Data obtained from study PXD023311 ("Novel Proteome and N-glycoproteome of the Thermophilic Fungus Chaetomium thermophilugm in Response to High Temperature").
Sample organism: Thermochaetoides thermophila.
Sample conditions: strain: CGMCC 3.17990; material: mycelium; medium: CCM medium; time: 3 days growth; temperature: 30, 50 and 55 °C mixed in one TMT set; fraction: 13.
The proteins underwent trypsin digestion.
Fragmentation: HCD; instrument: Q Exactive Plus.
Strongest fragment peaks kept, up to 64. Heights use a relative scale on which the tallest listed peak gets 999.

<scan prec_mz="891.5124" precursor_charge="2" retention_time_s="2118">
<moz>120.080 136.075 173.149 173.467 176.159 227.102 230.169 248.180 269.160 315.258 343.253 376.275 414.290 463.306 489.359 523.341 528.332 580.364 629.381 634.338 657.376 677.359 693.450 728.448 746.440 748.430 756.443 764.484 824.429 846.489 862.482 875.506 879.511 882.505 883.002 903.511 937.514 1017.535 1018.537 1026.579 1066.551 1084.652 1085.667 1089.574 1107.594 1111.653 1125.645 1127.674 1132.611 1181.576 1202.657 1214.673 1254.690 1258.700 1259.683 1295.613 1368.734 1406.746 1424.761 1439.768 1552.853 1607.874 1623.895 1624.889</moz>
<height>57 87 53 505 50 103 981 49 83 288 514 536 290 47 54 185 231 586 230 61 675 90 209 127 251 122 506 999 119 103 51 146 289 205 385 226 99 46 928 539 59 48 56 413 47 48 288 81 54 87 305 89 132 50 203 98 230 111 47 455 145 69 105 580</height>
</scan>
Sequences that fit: {"(+229.16)-IANEVFDALGFK(+229.16)": "99%"}
Modified residues: a TMT 6/10/11-plex tag on the N-terminus and a TMT 6/10/11-plex tag on K12; Elemental formula: C78[13C]8H134N16[15N]2O22; Calculated mass: 1781.0129 Da; Precursor error: -1.5 ppm; Explained intensity: 75%; Species: Chaetomium thermophilum; Order not shown by the fragments: none
Peak labels: 120.080 = immonium F, 230.169 = cleaved tag, 315.258 = a1, 343.253 = b1, 376.275 = y1, 414.290 = b2, 523.341 = y2, 528.332 = b3, 580.364 = y3, 629.381 = a4, 657.376 = b4, 693.450 = y4, 728.448 = a5, 756.443 = b5, 764.484 = y5, 862.482 = y6-NH3, 879.511 = y6, 882.505 = precursor-H2O²⁺, 883.002 = precursor-NH3²⁺, 903.511 = b6, 1018.537 = b7, 1026.579 = y7, 1089.574 = b8, 1125.645 = y8, 1202.657 = b9, 1254.690 = y9, 1259.683 = b10, 1368.734 = y10, 1406.746 = b11, 1439.768 = y11
Apparently also in the isolation window: (+229.16)-WFNFIEDNYPEIQEEIK(+229.16)/3 at m/z 891.46, with 489.359 = y2, 677.359 = b3, 824.429 = b4, 875.506 = y5, 937.514 = b5, 1066.551 = b6, 1181.576 = b7, 1214.673 = y8